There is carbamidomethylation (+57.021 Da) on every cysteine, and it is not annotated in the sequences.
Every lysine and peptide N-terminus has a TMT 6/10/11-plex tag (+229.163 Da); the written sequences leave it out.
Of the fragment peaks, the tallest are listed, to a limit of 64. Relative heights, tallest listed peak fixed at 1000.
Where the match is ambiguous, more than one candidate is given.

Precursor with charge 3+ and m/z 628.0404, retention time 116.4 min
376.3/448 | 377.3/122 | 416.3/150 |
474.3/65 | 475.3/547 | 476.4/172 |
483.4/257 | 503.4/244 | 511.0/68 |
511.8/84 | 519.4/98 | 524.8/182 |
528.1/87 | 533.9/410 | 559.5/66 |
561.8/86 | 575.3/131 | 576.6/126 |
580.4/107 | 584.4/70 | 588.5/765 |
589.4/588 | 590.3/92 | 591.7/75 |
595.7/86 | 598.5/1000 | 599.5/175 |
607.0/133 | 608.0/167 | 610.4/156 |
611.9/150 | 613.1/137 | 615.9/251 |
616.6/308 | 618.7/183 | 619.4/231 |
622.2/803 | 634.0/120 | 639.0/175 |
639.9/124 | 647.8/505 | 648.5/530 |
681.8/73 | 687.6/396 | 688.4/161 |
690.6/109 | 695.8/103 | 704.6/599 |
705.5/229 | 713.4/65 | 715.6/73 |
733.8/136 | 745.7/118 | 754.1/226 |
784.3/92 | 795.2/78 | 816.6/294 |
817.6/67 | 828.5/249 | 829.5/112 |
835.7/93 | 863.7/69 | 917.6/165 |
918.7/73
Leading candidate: ADLLADHTEVIVK (99%)
Modifications: only the fixed ones
Calculated mass: 1881.0977 Da
Intensity explained: 57%
Backbone bonds with an ion: 9 of 12
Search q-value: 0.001
Taxon: Homo sapiens
Stretches of unproven order: A1-D2, L3-A5
Fragment ions: y1 376.3, y1 13C 377.3, b2 416.3, b7-H2O++ 474.3, y2 475.3, y2 13C 476.4, b7++ 483.4, y7++ or y12+++ 528.1, b8++ 533.9, y3 588.5, b9++ 598.5, precursor-H2O+++ 622.2, b10-H2O++ 639.0, b10++ 647.8, y4 687.6, y4 13C 688.4, b11++ 704.6, b5 713.4, b12++ 754.1, y5 816.6, y5 13C 817.6, b6 828.5, b6 13C 829.5, y6 917.6, y6 13C 918.7

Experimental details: The origin of the sample is Homo sapiens. Cleaved with trypsin. Instrument: Orbitrap Fusion, CID. MS2 resolution: low (0.5 m/z tolerance).